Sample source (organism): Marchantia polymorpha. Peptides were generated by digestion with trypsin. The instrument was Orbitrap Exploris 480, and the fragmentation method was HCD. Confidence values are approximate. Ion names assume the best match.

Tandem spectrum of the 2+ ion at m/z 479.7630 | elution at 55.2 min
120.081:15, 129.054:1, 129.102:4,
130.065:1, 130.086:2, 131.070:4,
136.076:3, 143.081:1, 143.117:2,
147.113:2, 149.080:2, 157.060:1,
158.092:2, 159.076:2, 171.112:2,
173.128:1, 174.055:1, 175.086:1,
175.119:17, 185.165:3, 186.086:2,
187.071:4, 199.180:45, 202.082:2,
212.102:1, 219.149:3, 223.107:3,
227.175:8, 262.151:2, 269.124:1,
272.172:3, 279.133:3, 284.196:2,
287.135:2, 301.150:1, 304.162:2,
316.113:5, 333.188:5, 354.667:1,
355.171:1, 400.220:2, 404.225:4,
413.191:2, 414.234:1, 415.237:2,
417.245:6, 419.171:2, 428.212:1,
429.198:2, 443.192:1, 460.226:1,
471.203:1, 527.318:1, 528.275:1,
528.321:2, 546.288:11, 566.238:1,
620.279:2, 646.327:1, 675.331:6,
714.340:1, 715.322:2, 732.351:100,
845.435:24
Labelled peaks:
y1: 175.119
y2: 304.162
y3: 417.245
y4: 546.288
y5: 675.331
y6: 732.351
y7: 845.435
b2: 227.175
b3: 284.196
y1-NH3: 158.092
y2-NH3: 287.135
y3-NH3: 400.220
y4-H2O: 528.275
y6-H2O: 714.340
y6-NH3: 715.322
a2: 199.180
LG-CO internal: 143.117
GE-CO internal: 159.076
LG internal: 171.112
GE internal: 187.071
GEE internal: 316.113
LGEE internal: 429.198
Top hit: LLGEEIER - 99%
Modified residues: none | Precursor mass error: -1.7 ppm | Intensity explained: 72% | Measured neutral mass: 957.511 Da | Order not shown by the fragments: none